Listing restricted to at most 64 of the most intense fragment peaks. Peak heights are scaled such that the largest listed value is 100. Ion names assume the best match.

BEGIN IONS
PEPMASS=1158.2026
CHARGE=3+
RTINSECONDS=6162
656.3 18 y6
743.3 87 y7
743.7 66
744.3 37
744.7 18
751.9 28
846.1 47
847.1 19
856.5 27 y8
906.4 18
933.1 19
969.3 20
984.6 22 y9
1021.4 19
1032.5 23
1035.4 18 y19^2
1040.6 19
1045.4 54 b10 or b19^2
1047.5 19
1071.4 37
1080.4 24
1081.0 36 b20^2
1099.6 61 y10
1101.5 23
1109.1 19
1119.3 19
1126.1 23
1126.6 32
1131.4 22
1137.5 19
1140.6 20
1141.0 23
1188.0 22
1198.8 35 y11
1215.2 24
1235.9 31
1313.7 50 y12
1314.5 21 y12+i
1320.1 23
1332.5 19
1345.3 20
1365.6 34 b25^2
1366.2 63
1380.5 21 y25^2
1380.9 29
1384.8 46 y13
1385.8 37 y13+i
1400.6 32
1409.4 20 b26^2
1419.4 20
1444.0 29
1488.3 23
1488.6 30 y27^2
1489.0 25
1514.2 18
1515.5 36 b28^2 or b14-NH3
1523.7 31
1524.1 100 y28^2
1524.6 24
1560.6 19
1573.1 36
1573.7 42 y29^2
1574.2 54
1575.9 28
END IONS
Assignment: EVVVASETDDDQDEDRDGIADVDQISPDALLK
Assignment confidence: 90%
Monoisotopic mass: 3471.6013 Da
Precursor mass error: -4.4 ppm
Matched intensity: 40%
Bonds covered: 13 of 31
Protein: Uncharacterized protein (AB1Y20_008381, A0AB34IT27)
Location: 144-175
Measured neutral mass: 3471.586 Da
Order not shown by the fragments: E1-V3, S6-E7, T8-D13, E14-I19, P27-K32

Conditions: Sample source (organism): Prymnesium parvum. Experimental condition: strain: 12B1; material: lyophilized cell pellet; extract: tryptic peptides (urea/SDS lysate). Protease for the digest: trypsin. Spectra were recorded on Orbitrap Fusion using CID fragmentation. Expect fragment mass errors of up to 0.5 m/z.